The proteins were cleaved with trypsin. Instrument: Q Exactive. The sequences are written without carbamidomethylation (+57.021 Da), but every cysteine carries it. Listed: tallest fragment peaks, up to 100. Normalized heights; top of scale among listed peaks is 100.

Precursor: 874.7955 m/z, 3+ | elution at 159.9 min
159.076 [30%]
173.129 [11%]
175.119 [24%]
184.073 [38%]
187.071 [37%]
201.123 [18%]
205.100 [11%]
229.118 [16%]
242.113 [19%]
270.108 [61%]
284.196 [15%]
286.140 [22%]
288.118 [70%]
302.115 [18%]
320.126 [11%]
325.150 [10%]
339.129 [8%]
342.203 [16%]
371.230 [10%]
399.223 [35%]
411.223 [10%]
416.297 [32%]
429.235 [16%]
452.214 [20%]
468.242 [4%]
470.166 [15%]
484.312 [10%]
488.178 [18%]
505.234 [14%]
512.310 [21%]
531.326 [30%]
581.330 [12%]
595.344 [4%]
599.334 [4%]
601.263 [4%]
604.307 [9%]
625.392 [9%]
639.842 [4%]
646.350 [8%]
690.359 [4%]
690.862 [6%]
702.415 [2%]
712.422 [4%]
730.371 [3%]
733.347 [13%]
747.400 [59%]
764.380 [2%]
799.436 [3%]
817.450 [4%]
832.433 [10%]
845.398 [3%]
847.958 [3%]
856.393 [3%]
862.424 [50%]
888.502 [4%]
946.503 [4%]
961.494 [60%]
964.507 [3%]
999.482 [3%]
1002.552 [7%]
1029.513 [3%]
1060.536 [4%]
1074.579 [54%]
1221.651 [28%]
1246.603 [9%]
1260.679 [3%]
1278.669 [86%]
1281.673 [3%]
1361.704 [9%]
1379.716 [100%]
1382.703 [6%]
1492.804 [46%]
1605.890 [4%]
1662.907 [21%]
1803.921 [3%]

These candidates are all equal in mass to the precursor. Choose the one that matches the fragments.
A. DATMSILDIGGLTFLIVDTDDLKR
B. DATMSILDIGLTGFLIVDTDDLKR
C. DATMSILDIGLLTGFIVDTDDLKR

DATMSILDIGLLTGFIVDTDDLKR (C).

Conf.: 0.99
Fragment annotation: a2 at 159.076, internal SI-CO at 173.129, y1 at 175.119, b2 at 187.071, internal SI at 201.123, internal LD at 229.118, b3-H2O at 270.108, internal IGL at 284.196, internal DIG at 286.140, b3 at 288.118, internal TMS-H2O at 302.115, internal TMS at 320.126, internal ILD at 342.203, internal LDIG at 399.223, y3 at 416.297, internal SILD at 429.235, b5-H2O at 488.178, y4 at 531.326, b6-H2O at 601.263, y11^2+ at 639.842, y5 at 646.350, y12^2+ at 690.359, y12^2+ isotope at 690.862, y6-NH3 at 730.371, y6 at 747.400, y7-NH3 at 845.398, y7 at 862.424, y16^2+ at 888.502, y8 at 961.494, b10-H2O at 999.482, y18^2+ at 1002.552, y9 at 1074.579, y10 at 1221.651, y11 at 1278.669, y12-H2O at 1361.704, y12 at 1379.716, y13 at 1492.804, y14 at 1605.890, y15 at 1662.907